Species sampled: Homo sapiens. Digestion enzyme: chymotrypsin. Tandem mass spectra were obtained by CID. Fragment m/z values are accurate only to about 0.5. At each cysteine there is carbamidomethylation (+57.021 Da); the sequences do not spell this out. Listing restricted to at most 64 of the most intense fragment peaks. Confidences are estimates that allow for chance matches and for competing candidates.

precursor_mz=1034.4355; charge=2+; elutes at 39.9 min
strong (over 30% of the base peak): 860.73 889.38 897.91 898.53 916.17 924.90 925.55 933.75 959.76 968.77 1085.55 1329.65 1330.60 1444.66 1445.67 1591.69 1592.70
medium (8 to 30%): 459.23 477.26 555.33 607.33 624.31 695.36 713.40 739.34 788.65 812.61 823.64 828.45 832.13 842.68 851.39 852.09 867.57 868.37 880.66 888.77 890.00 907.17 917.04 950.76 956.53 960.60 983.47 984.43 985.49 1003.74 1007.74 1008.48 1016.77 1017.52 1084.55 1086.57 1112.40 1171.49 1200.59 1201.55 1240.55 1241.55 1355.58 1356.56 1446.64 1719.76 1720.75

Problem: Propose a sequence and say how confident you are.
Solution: TTAPDQVDKEDEDFQESN (99%)

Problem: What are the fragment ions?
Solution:
  459.23 y4-18
  477.26 y4
  607.33 y5-17
  624.31 y5
  695.36 b7-18
  713.40 b7
  739.34 y6
  828.45 b8
  851.39 y7-17 or b15-18(2+)
  868.37 y7
  897.91 y15(2+)
  924.90 b16(2+)
  933.75 y16(2+)
  956.53 b9
  983.47 y8
  1085.55 b10
  1086.57 b10 isotope
  1112.40 y9
  1200.59 b11
  1201.55 b11 isotope
  1240.55 y10
  1241.55 y10 isotope
  1329.65 b12
  1330.60 b12 isotope
  1355.58 y11
  1356.56 y11 isotope
  1444.66 b13
  1445.67 b13 isotope
  1591.69 b14
  1592.70 b14 isotope
  1719.76 b15
  1720.75 b15 isotope

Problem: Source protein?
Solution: Ceruloplasmin (CP, P00450), residues 601 to 618.

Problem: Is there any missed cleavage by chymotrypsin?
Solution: 1 altogether: after F14.

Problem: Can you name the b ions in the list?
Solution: b7, b8, b9, b10, b11, b12, b13, b14, b15 and b16.

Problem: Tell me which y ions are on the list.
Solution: y4, y5, y6, y7, y8, y9, y10, y11, y15 and y16.